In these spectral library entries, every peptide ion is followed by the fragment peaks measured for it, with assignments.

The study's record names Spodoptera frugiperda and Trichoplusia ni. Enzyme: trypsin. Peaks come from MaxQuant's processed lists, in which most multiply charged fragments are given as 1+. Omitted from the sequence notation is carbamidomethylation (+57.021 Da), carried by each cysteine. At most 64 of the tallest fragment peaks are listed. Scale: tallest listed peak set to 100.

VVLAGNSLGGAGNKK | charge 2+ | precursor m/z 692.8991
110.071 12
129.066 3 int. AG
129.102 31 y1-H2O
130.087 10 y1-NH3
136.076 5
145.076 10
147.113 18 y1
157.133 10 int. LA-CO
171.149 81 a2
172.087 6
175.119 12
183.055 18
185.092 3
185.128 13 int. LA
185.165 6 int. VL-CO
199.144 100 b2
201.124 5 int. SL
213.087 3
213.160 8 int. VL
216.098 4
218.149 4
226.119 5
228.134 3 int. LGG
242.150 5 int. LAG
243.109 5 int. AGN
243.146 3 int. NK
246.156 4
267.207 8
275.208 4 y2
284.197 5 int. VLA
285.135 6
294.181 3
311.172 3
312.130 3
312.228 30 b3
326.182 3
340.125 3
376.150 3
383.265 3 b4
400.160 10
409.209 5
425.215 4
443.225 3
446.274 10 y4
485.247 3
517.311 4 y5
543.289 12
546.266 3
574.330 12 y6
614.332 4
631.352 47 y7
744.437 16 y8
756.376 5
831.467 23 y9
928.483 4 y10-NH3
945.508 16 y10
985.502 13 y11-NH3
1002.532 67 y11
1055.549 3
1056.548 15 y12-NH3
1073.569 71 y12
1169.631 13 y13-NH3
1186.654 59 y13
1285.725 3 y14
Assignment confidence: secure

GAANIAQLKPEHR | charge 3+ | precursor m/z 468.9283
110.072 69 immonium H
115.087 37
119.049 6
127.087 8
129.066 31 b2
129.102 49
130.086 23
136.076 100
138.055 19
141.102 8
143.082 19
143.118 7
147.113 28
155.081 16
157.133 13
166.061 6
169.097 8
175.087 12
175.119 31 y1
185.129 8
185.165 7
186.087 24
186.124 30
195.088 9
200.103 21 b3
200.139 17
209.104 9
218.150 9
228.135 8
235.144 33
246.181 8
251.149 8
299.171 10 int. ANI
301.129 15
312.180 38 y2
331.198 12
350.215 7
362.703 9
363.173 7
489.263 9
538.273 58 y4
609.314 6
630.338 8
666.368 24 y5
690.358 6
720.369 10
721.410 6
725.347 26
732.342 7
754.326 7
779.453 21 y6
803.413 8
805.381 12
840.458 8
890.490 10 y7-NH3
907.519 10 y7
942.440 16
978.547 42 y8
999.460 14
1051.483 9
1070.502 19
1091.632 9 y9
1205.675 7 y10
1276.713 6 y11
Assignment confidence: secure

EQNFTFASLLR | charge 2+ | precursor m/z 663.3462
110.072 37
120.081 78 immonium F
129.066 51
129.102 32
130.086 12
136.076 21
145.061 15
146.060 53
147.076 16
147.113 21
173.129 13
174.055 81
175.119 47 y1
183.149 16
185.165 100
187.072 12
201.123 31
202.050 18
212.103 13
213.160 28
222.088 10
223.071 9
229.118 8
230.150 26
234.124 16
240.098 58 b2-H2O
241.081 10 b2-NH3
245.074 8
249.123 9
253.093 17
258.108 28 b2
271.173 15
274.103 25
276.135 23
288.202 11 y2
294.148 34
337.113 20
345.177 9
354.141 47 b3-H2O
360.104 10
366.176 10
409.174 11
449.215 11
456.207 14
474.217 10
488.319 26 y4
538.219 10
539.331 14
559.357 46 y5
589.242 23
653.243 20
686.394 8
706.425 72 y6
790.294 9
807.477 95 y7
807.894 9
954.541 34 y8
966.498 12
1051.567 12
1064.547 8
1068.583 58 y9
1162.605 10
1340.690 8
1809.899 19
Assignment confidence: secure

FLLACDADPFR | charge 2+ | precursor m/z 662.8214
110.072 7
120.081 64 immonium F
129.102 6
130.087 3
133.043 6 immonium C(cam)
136.076 8
143.118 2
146.060 2
147.113 7
156.077 3
157.134 7 int. LA-CO
158.093 2 y1-NH3
169.134 2
173.129 5
174.055 2
175.119 18 y1
183.055 2
183.113 2
185.129 5 int. LA
187.145 2
197.128 3
199.181 11 int. LL-CO
201.124 4
204.134 4
213.087 2 int. DP
215.139 3
217.133 2 int. PF-CO
219.113 1
227.175 10 int. LL
228.134 3
232.075 2 int. AC
233.165 65 a2
245.128 3 int. PF
254.149 2
255.169 3
261.160 51 b2
276.065 3 int. CD
289.154 2
298.212 2 int. LLA
305.161 2 y2-NH3
312.191 7
329.222 2
347.102 3 int. ACD
351.202 1
374.244 7 b3
375.206 6
401.229 2 y3-H2O
402.213 11 y3-NH3
408.225 3
419.240 100 y3
462.128 2 int. CDAD
473.274 3
517.244 2 y4-NH3
534.268 3 y4
598.368 2
605.304 16
621.308 3
685.300 1
720.330 11
863.333 2 y7-NH3
880.361 26 y7
951.398 34 y8
1064.483 26 y9
1177.563 2 y10
Assignment confidence: secure

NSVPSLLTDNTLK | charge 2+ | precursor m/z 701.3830
110.072 75
120.081 16
129.102 30 y1-H2O
130.087 19 y1-NH3
136.076 13
143.118 11
147.113 28 y1
157.097 9 int. PS-CO
157.134 9
167.082 11 int. PS-H2O
171.113 7
174.088 19 a2
175.119 14
184.072 28 b2-H2O
185.092 18 int. PS
185.128 7
187.108 9 int. SV
187.144 7
199.181 8 int. LL-CO
201.124 13 int. SL
202.082 50 b2
212.103 10
216.098 8 int. NT
222.124 36
224.103 15
227.103 8
227.176 10 int. LL
240.134 7
250.119 45
251.150 14
258.145 11
265.130 17
266.113 17
280.166 17 int. PSL-H2O
283.140 45 b3-H2O
284.122 19 b3-NH3
298.176 20 int. PSL
301.151 51 b3
321.156 17
355.161 11
387.188 10
411.262 8 int. PSLL
422.202 8
441.197 7
475.287 19 y4
553.272 7
590.314 11 y5
630.309 33
664.306 9
691.363 29 y6
731.357 15
793.350 10
804.446 22 y7
844.443 10
876.378 16
894.401 9
917.531 14 y8
937.491 7
981.500 12
989.470 8
1004.565 20 y9
1007.473 8
1083.598 16 y10-H2O
1101.616 100 y10
Assignment confidence: secure

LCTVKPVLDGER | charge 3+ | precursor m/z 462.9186
110.072 10
115.087 4
120.081 11
129.066 4
129.102 94
130.086 12
131.118 31
133.043 7 immonium C(cam)
136.076 21
141.102 5
147.113 19
157.097 5
157.134 13
158.092 8 y1-NH3
169.134 10
171.076 5
173.129 18
174.055 5
175.119 38 y1
183.149 5
187.144 5
197.129 10
201.123 17
215.139 18
221.095 5
221.128 4
228.171 5
234.091 5
234.145 11
243.134 9
244.075 10
246.127 6 a2
249.090 7
257.095 6
260.197 6
262.086 9
274.122 10 b2
284.160 4
315.132 7
318.120 4
331.197 5
343.143 8
344.161 6
361.184 52 y3
430.159 4
474.267 10
476.210 14 y4
561.299 12
562.302 18
589.294 19 y5
611.297 7
619.328 4
674.385 5
675.387 12
682.333 29
688.362 7 y6
758.424 4
785.415 100 y7
811.376 13
896.486 4 y8-NH3
906.428 12
913.510 23 y8
1012.576 4 y9
1273.655 8 y11
Assignment confidence: secure